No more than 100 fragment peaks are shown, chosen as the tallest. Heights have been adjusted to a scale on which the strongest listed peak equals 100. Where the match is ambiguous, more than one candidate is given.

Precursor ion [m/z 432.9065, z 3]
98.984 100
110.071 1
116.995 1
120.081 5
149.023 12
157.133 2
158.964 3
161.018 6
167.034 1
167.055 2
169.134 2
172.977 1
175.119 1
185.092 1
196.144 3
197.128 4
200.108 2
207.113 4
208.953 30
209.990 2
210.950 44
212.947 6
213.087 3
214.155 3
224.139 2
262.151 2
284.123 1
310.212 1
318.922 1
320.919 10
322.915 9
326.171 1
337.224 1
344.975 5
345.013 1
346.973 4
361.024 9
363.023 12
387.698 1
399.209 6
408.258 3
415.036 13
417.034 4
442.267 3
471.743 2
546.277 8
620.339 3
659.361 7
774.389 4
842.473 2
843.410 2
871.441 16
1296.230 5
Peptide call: QLLAPDLFHSR 99%
Mods: none; Theoretical neutral mass: 1295.6986 Da; Mass error: -0.7 ppm; Explained intensity: 17%; Bonds covered: 8 of 10; Protein match: Peptidase (NVIE_027700, A0A060HUE1); Protein positions: 114-124; Protein's organism: Nitrososphaera viennensis
Matched peaks: 175.12 y1, 262.15 y2, 399.21 y3, 200.11 y3(2+), 546.28 y4, 659.36 y5, 774.39 y6, 387.70 y6(2+), 871.44 y7, 471.74 y8(2+), 224.14 b2-H2O, 337.22 b3-H2O, 408.26 b4-H2O, 620.34 b6-H2O, 214.16 a2, 110.07 imm(H), 120.08 imm(F)

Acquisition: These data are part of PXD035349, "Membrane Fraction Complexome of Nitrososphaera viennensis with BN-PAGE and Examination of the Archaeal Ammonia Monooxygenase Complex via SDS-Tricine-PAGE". The sample under study is from Nitrososphaera viennensis EN76. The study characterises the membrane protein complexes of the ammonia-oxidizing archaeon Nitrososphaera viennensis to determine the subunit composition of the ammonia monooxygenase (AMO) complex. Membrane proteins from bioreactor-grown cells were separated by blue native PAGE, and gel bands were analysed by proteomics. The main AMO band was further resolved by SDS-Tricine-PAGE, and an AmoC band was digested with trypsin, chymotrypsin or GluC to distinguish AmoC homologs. Experimental condition: strain: EN76; material: membrane fraction; medium: freshwater medium with ammonium chloride and pyruvate; setting: continuous bioreactor culture; extract: n-dodecyl-beta-D-maltoside solubilised membrane proteins, gel bands. Enzymatic digestion was performed using trypsin. The instrument used was Q Exactive HF. Fragment m/z values are singly charged equivalents where a charge could be assigned, and as recorded otherwise.